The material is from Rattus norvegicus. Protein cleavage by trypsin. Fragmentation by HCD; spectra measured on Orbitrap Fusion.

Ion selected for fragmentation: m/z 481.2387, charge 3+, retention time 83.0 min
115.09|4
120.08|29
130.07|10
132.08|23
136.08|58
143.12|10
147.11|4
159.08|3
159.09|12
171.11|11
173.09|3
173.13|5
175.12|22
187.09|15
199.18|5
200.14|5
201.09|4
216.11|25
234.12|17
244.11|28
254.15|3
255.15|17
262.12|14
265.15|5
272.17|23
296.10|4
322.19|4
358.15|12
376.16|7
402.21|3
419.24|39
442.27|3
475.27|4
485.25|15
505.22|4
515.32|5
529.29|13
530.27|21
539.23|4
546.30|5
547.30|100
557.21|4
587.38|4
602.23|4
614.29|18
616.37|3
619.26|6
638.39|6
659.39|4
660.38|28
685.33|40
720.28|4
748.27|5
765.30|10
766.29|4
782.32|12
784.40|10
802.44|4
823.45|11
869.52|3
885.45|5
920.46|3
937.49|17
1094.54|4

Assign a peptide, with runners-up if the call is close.
1) GWNFNYLQFPR 0.99

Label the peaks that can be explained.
{"175.12": "y1", "272.17": "y2", "419.24": "y3", "547.30": "y4", "660.38": "y5", "823.45": "y6", "937.49": "y7", "244.11": "b2", "358.15": "b3", "505.22": "b4", "619.26": "b5", "782.32": "b6", "255.15": "y2-NH3", "402.21": "y3-NH3", "529.29": "y4-H2O", "530.27": "y4-NH3", "920.46": "y7-NH3", "602.23": "b5-NH3", "765.30": "b6-NH3", "216.11": "a2", "234.12": "internal-NF-CO", "262.12": "internal-NF", "376.16": "internal-NFN", "539.23": "internal-NFNY", "120.08": "immonium F", "136.08": "immonium Y", "159.09": "immonium W"}
Likely interfering peptide: VALTGLTVAEYFR/3 at m/z 480.60, with b2 171.11, y2 322.19, b5 442.27, y3 485.25, y4 614.29, y5 685.33, y6 784.40, y7 885.45